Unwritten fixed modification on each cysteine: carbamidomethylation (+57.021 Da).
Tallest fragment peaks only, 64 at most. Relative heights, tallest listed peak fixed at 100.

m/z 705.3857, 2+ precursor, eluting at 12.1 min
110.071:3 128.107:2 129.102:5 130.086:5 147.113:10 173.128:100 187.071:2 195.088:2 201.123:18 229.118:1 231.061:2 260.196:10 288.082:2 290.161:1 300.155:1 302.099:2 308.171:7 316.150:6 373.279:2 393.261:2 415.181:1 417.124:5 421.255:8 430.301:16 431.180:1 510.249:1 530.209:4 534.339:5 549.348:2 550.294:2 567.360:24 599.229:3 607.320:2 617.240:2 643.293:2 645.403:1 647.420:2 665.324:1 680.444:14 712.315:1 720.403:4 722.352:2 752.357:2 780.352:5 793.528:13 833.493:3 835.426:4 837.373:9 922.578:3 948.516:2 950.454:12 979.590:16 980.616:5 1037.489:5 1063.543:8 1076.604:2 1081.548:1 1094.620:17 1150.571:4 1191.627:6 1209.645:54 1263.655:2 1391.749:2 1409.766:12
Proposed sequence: SIDDGELLHGILK, 0.50 or SIDDGELLHGLLK, 0.50
Mass alone cannot separate the I and L versions.
Observed mass: 1408.757 Da
Assignments, assuming the first:
mz,ion
110.071,H immonium
129.102,y1-H2O
130.086,y1-NH3
147.113,y1
173.128,a2
187.071,internal GE
195.088,internal HG
201.123,b2
229.118,internal ID
231.061,internal DD
260.196,y2
288.082,internal DDG
300.155,internal GEL
302.099,internal DGE
308.171,internal LHG
316.150,b3
373.279,y3
415.181,internal DGEL
417.124,internal DDGE
421.255,internal LLHG
430.301,y4
431.180,b4
567.360,y5
599.229,b6-H2O
617.240,b6
680.444,y6
712.315,b7-H2O
793.528,y7
922.578,y8
979.590,y9
1037.489,b10
1076.604,y10-H2O
1094.620,y10
1150.571,b11
1191.627,y11-H2O
1209.645,y11
1263.655,b12
1409.766,precursor

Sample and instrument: enzyme=trypsin. Instrument: Orbitrap Fusion Lumos.